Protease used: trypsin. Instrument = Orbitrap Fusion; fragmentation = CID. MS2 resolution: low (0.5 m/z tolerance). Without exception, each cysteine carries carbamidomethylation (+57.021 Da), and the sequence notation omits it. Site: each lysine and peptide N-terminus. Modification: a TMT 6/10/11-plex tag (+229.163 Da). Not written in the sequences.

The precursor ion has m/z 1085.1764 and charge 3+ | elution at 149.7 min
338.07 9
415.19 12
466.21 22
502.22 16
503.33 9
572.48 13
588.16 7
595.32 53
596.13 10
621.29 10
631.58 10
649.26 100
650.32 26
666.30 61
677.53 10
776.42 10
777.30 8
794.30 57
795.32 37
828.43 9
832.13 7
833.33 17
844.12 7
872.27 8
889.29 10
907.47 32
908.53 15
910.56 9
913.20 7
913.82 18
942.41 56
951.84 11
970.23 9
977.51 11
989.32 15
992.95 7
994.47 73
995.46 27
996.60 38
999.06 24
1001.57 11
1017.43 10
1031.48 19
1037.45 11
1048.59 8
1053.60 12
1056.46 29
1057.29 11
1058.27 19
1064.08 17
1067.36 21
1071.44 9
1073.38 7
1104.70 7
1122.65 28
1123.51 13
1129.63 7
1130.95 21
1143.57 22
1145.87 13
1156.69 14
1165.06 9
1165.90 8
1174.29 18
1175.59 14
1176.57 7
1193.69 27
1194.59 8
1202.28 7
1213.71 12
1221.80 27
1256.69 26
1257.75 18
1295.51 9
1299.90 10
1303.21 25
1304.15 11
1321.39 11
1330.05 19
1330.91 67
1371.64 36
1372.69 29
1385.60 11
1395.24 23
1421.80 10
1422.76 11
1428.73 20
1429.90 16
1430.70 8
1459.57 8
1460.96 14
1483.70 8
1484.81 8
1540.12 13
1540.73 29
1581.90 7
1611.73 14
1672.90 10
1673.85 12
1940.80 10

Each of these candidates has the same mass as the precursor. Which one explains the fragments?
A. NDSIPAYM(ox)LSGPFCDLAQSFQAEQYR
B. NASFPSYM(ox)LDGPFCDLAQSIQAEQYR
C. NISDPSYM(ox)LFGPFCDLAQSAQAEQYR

Answer: B
Count the b and y ions that match: 7 for A, 27 for B and 8 for C.

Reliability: 0.99
What each peak is: 338.07 = y(2), 415.19 = b(2), 466.21 = y(3), 502.22 = b(3), 595.32 = y(4), 596.13 = y(4) 13C, 649.26 = b(4) or y(5)-NH3, 666.30 = y(5), 776.42 = y(6)-H2O, 794.30 = y(6), 795.32 = y(6) 13C, 833.33 = b(6), 907.47 = y(7), 908.53 = y(7) 13C, 942.41 = y(16)++, 977.51 = y(8)-NH3, 994.47 = y(8), 995.46 = y(8) 13C, 996.60 = b(7), 1056.46 = y(18)++, 1104.70 = y(9)-H2O, 1122.65 = y(9), 1123.51 = y(9) 13C, 1129.63 = y(19)++, 1143.57 = b(8), 1165.06 = b(19)-H2O++, 1174.29 = b(19)++, 1175.59 = y(10)-H2O, 1193.69 = y(10), 1194.59 = y(10) 13C, 1202.28 = y(20)-H2O++, 1221.80 = b(20)-H2O++, 1256.69 = b(9), 1257.75 = b(9) 13C, 1303.21 = y(22)++, 1330.05 = b(22)++, 1371.64 = b(10), 1372.69 = b(10) 13C, 1385.60 = b(23)-H2O++, 1421.80 = y(12), 1422.76 = y(12) 13C, 1428.73 = b(11), 1429.90 = b(11) 13C, 1540.12 = b(25)++, 1581.90 = y(13), 1672.90 = b(13), 1673.85 = b(13) 13C